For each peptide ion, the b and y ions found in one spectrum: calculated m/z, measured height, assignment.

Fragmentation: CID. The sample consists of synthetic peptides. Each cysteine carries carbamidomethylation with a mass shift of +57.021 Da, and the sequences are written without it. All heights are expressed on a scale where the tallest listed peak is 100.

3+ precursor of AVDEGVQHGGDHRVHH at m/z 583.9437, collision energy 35
171.113 (2) b2
274.656 (2) y4(2+)
286.140 (4) b3
293.136 (1) y2
343.186 (26) y5(2+)
392.204 (1) y3
400.699 (1) y6(2+)
415.182 (1) b4
429.210 (1) y7(2+)
447.209 (1) b9(2+)
472.204 (1) b5
526.250 (5) y9(2+)
533.233 (1) b11(2+)
548.305 (7) y4
571.272 (6) b6
590.279 (1) y10(2+)
601.763 (1) b12(2+)
639.814 (4) y11(2+)
668.324 (22) y12(2+)
679.813 (1) b13(2+)
685.364 (6) y5
729.348 (1) b14(2+)
732.846 (15) y13(2+)
790.359 (100) y14(2+)
797.877 (27) b15(2+)
800.391 (1) y6
836.390 (2) b8
839.893 (2) y15(2+)
893.411 (1) b9
914.434 (1) y8
1065.460 (10) b11

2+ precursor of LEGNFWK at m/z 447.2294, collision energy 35
147.113 (1) y1
243.134 (31) b2
300.155 (1) b3
326.166 (1) y5(2+)
333.192 (2) y2
390.687 (1) y6(2+)
414.198 (1) b4
480.261 (2) y3
561.267 (1) b5
594.303 (1) y4
651.325 (100) y5
747.346 (2) b6
780.367 (15) y6

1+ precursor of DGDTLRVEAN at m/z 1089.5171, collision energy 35
389.130 (1) b4
432.209 (1) y4
502.214 (1) b5
588.310 (1) y5
658.315 (6) b6
701.394 (2) y6
757.384 (3) b7
802.442 (63) y7
886.427 (23) b8
917.469 (4) y8
957.464 (75) b9
974.490 (100) y9